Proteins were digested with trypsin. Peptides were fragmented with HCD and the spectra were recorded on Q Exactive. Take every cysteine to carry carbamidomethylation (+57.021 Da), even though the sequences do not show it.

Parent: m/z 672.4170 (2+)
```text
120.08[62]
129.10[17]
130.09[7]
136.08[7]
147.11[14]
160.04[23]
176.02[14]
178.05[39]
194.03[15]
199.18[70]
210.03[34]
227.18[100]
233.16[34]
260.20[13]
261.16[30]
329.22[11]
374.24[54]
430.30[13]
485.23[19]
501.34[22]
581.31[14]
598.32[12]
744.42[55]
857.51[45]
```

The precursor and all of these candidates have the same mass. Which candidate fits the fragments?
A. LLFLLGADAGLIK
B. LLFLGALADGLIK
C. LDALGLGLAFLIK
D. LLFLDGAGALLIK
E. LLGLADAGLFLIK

Final answer: A, LLFLLGADAGLIK.

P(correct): 99%
Peak assignments:
m/z 120.08: Imm-F
m/z 129.10: y1-H2O
m/z 130.09: y1-NH3
m/z 147.11: y1
m/z 199.18: a2
m/z 227.18: b2
m/z 233.16: internal LF-CO
m/z 260.20: y2
m/z 261.16: internal LF
m/z 374.24: b3
m/z 430.30: y4
m/z 501.34: y5
m/z 744.42: y8
m/z 857.51: y9